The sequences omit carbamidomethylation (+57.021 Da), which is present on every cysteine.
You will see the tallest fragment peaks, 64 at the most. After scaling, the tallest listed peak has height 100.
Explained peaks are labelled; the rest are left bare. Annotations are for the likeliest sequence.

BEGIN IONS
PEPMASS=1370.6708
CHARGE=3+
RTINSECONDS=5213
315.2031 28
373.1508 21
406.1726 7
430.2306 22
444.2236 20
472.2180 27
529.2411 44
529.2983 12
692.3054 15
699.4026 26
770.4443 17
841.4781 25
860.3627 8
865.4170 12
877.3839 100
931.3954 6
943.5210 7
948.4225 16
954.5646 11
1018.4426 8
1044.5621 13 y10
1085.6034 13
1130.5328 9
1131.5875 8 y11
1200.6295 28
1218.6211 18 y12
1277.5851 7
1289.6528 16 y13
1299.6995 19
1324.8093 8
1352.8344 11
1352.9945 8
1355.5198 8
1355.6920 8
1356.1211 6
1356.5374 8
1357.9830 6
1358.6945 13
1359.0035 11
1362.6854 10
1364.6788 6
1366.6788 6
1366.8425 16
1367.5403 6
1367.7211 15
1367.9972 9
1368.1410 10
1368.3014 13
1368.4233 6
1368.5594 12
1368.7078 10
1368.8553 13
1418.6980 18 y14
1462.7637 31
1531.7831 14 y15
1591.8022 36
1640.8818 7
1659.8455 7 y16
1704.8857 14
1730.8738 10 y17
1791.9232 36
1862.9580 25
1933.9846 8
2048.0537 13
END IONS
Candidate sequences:
  VLDMEATSQAAGELAGFGIENQFAQLEASSGVEDELAALK (possible)

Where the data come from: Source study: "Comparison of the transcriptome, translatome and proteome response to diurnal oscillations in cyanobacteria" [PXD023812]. Source species: Synechocystis sp. PCC 6803 substr. GT-I. Conditions of this sample: strain: PCC 6803 substrain GT-I; material: cells; medium: BG-11; setting: turbidostat photobioreactor, artificial day-night light regime, 7% CO2. Protease: trypsin. Precursors were fragmented using HCD; instrument: Q Exactive HF.